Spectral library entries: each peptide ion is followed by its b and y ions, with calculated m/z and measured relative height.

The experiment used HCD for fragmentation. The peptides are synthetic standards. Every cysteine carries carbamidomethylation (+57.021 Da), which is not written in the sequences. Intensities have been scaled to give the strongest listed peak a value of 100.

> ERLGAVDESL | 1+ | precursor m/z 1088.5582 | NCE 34
219.134 Th, 2 <y2>
286.151 Th, 10 <b2>
399.235 Th, 3 <b3>
456.257 Th, 5 <b4>
463.203 Th, 1 <y4>
527.294 Th, 4 <b5>
562.272 Th, 2 <y5>
626.362 Th, 4 <b6>
741.389 Th, 100 <b7>
803.415 Th, 2 <y8>
870.432 Th, 16 <b8>
957.464 Th, 15 <b9>
959.516 Th, 26 <y9>

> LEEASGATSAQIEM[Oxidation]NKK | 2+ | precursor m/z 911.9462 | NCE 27
147.113 Th, 10 <y1>
243.134 Th, 78 <b2>
275.208 Th, 13 <y2>
372.177 Th, 54 <b3>
389.251 Th, 13 <y3>
443.214 Th, 34 <b4>
530.246 Th, 19 <b5>
536.286 Th, 37 <y4>
587.267 Th, 12 <b6>
647.327 Th, 15 <y12^2+>
658.304 Th, 31 <b7>
665.329 Th, 53 <y5>
690.843 Th, 54 <y13^2+>
726.362 Th, 57 <y14^2+>
778.413 Th, 26 <y6>
790.883 Th, 96 <y15^2+>
846.384 Th, 25 <b9>
855.404 Th, 22 <y16^2+>
906.471 Th, 31 <y7>
917.421 Th, 13 <b10>
977.508 Th, 38 <y8>
1045.480 Th, 13 <b11>
1064.541 Th, 65 <y9>
1165.588 Th, 100 <y10>
1236.625 Th, 24 <y11>
1293.647 Th, 71 <y12>
1380.679 Th, 66 <y13>
1451.716 Th, 26 <y14>
1580.758 Th, 12 <y15>

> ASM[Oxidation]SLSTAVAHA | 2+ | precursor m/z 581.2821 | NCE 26
159.076 Th, 11 <b2>
227.114 Th, 20 <y2>
298.151 Th, 19 <y3>
306.112 Th, 11 <b3>
385.214 Th, 3 <y8^2+>
393.144 Th, 15 <b4>
397.219 Th, 14 <y4>
428.730 Th, 2 <y9^2+>
468.257 Th, 12 <y5>
502.247 Th, 33 <y10^2+>
506.228 Th, 15 <b5>
536.758 Th, 10 <b11^2+>
545.763 Th, 16 <y11^2+>
569.304 Th, 27 <y6>
593.260 Th, 4 <b6>
656.336 Th, 100 <y7>
769.420 Th, 25 <y8>
856.452 Th, 51 <y9>
1003.488 Th, 4 <y10>

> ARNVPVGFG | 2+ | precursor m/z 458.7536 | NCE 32
221.132 Th, 2 <b4^2+>
223.108 Th, 22 <y2>
228.146 Th, 2 <b2>
269.658 Th, 11 <b5^2+>
280.129 Th, 4 <y3>
342.188 Th, 10 <b3>
347.703 Th, 4 <b7^2+>
421.238 Th, 2 <b8^2+>
441.257 Th, 31 <b4>
476.250 Th, 5 <y5>
538.310 Th, 4 <b5>
637.378 Th, 31 <b6>
694.399 Th, 100 <b7>

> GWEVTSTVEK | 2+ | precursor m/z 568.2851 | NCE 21
147.113 Th, 6 <y1>
244.108 Th, 100 <b2>
276.155 Th, 4 <y2>
373.151 Th, 42 <b3>
375.224 Th, 2 <y3>
446.735 Th, 4 <y8^2+>
472.219 Th, 18 <b4>
476.271 Th, 5 <y4>
539.774 Th, 3 <y9^2+>
563.304 Th, 19 <y5>
573.267 Th, 8 <b5>
660.299 Th, 2 <b6>
664.351 Th, 58 <y6>
763.420 Th, 63 <y7>
892.462 Th, 91 <y8>
989.457 Th, 2 <b9>

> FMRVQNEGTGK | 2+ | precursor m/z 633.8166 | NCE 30
147.113 Th, 40 <y1>
204.134 Th, 100 <y2>
305.182 Th, 30 <y3>
362.203 Th, 60 <y4>
435.217 Th, 30 <b3>
491.246 Th, 20 <y5>
605.289 Th, 20 <y6>
662.344 Th, 30 <b5>
733.348 Th, 10 <y7>
776.387 Th, 30 <b6>
832.416 Th, 20 <y8>
905.430 Th, 70 <b7>
962.451 Th, 50 <b8>
1063.499 Th, 60 <b9>
1120.520 Th, 50 <b10>

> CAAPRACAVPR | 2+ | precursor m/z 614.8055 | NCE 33
175.119 Th, 60 <y1>
232.075 Th, 52 <b2>
272.172 Th, 39 <y2>
303.112 Th, 59 <b3>
394.171 Th, 12 <b7^2+>
429.689 Th, 18 <b8^2+>
442.277 Th, 9 <y4>
463.753 Th, 25 <y8^2+>
479.223 Th, 9 <b9^2+>
556.266 Th, 10 <b5>
602.308 Th, 13 <y5>
673.345 Th, 18 <y6>
858.371 Th, 36 <b8>
957.439 Th, 100 <b9>
1054.492 Th, 16 <b10>

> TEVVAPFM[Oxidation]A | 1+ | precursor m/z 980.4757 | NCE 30
231.098 Th, 14 <b2>
237.090 Th, 40 <y2>
330.166 Th, 20 <b3>
384.159 Th, 16 <y3>
429.234 Th, 7 <b4>
481.212 Th, 100 <y4>
500.271 Th, 3 <b5>
552.249 Th, 31 <y5>

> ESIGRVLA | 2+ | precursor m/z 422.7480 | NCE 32
203.139 Th, 8 <y2>
217.082 Th, 5 <b2>
314.711 Th, 1 <y6^2+>
458.309 Th, 5 <y4>
515.330 Th, 100 <y5>
543.289 Th, 5 <b5>
628.414 Th, 42 <y6>
642.357 Th, 3 <b6>
715.446 Th, 13 <y7>
755.441 Th, 1 <b7>

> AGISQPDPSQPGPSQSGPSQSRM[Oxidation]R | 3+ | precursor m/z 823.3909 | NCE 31
175.119 Th, 2 <y1>
242.150 Th, 12 <b3>
329.182 Th, 13 <b4>
457.241 Th, 7 <b5>
667.318 Th, 2 <y12^2+>
695.828 Th, 1 <y13^2+>
744.355 Th, 28 <y14^2+>
808.384 Th, 1 <y15^2+>
851.900 Th, 4 <y16^2+>
853.405 Th, 1 <b9>
900.426 Th, 100 <y17^2+>
957.940 Th, 4 <y18^2+>
1006.466 Th, 47 <y19^2+>
1070.495 Th, 1 <y20^2+>
1114.011 Th, 6 <y21^2+>

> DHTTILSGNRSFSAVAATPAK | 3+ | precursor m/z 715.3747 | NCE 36
147.113 Th, 29 <y1>
218.150 Th, 19 <y2>
253.093 Th, 100 <b2>
315.203 Th, 68 <y3>
354.141 Th, 16 <b3>
416.250 Th, 11 <y4>
455.188 Th, 4 <b4>
558.325 Th, 6 <y6>
568.273 Th, 3 <b5>
681.357 Th, 2 <b6>
708.847 Th, 4 <b13^2+>
732.384 Th, 5 <y15^2+>
744.365 Th, 12 <b14^2+>
788.926 Th, 5 <y16^2+>
793.900 Th, 4 <b15^2+>
829.418 Th, 3 <b16^2+>
845.468 Th, 2 <y17^2+>
895.992 Th, 4 <y18^2+>
946.515 Th, 6 <y19^2+>
1049.563 Th, 2 <y11>
1376.728 Th, 4 <y14>